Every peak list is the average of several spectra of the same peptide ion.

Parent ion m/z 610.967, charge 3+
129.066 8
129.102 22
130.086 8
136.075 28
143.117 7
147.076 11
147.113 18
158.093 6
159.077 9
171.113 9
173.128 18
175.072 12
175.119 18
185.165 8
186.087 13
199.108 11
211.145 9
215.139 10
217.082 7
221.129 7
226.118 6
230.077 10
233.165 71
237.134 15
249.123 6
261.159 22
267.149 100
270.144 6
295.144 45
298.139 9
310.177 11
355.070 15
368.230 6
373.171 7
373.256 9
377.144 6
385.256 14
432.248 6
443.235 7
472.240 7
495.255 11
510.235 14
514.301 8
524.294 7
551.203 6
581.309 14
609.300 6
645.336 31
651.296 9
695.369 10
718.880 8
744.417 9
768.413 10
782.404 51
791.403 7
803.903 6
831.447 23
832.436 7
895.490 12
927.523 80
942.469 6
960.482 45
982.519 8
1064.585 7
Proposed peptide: SSFNN[Deamidated]INASISSINAYK
Confidence: 0.45
Runners-up: SSFN[Deamidated]NINASISSINAYK 0.40; SSFNNIN[Deamidated]ASISSINAYK 0.10
The doubt is over which residue is modified.
Species: Escherichia coli
Peak assignments for the leading candidate: 782.404 is y7, 136.075 is Y immonium, 129.102 is y1-H2O, 147.113 is y1, 175.072 is b2, 895.490 is y8, 147.076 is a2, 495.255 is y4, 310.177 is y2, 695.369 is y6, 130.086 is y1-NH3, 982.519 is y9, 551.203 is b5

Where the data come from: The sample analysed here came from Escherichia coli. Ion dissociation was performed by HCD.